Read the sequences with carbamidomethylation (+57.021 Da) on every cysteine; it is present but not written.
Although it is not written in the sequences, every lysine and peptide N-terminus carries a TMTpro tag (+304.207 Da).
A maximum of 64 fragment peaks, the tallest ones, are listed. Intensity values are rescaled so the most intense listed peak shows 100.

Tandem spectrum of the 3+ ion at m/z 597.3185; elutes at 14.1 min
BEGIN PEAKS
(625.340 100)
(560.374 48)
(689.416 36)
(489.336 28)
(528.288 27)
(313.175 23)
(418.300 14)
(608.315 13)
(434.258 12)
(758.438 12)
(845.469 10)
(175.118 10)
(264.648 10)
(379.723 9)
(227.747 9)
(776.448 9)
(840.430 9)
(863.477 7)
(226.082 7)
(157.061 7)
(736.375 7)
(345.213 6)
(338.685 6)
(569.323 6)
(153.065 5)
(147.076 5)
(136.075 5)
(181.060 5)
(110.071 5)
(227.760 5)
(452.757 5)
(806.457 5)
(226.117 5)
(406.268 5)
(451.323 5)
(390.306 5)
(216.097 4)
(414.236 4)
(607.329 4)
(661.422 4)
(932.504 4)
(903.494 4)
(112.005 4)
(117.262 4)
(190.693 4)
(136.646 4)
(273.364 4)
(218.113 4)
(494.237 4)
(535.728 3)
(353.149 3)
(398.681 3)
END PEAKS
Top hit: LAAESSSSQPPQQR
Chance of being right: 99%
Modified residues: only the fixed ones; Elemental formula: C68[13C]7H125N21[15N]2O27; Precursor error: +2.6 ppm; Backbone bonds with an ion: 10 of 13; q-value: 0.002; Observed mass: 1788.934 Da
Labelled peaks:
175.12 → y1
216.10 → int SQ
226.12 → int QP
264.65 → y4^2
313.18 → y5^2
390.31 → a1
418.30 → b1
489.34 → b2
528.29 → y4
560.37 → b3
608.32 → y5-NH3
625.34 → y5
661.42 → a4
689.42 → b4
736.38 → y6-NH3
758.44 → b5-H2O
776.45 → b5
840.43 → y7
845.47 → b6-H2O
863.48 → b6
932.50 → b7-H2O

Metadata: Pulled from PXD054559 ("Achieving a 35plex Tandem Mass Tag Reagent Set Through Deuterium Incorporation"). Sample: Homo sapiens. Sample details: material: cells. The protease used was trypsin. Ions fragmented via HCD.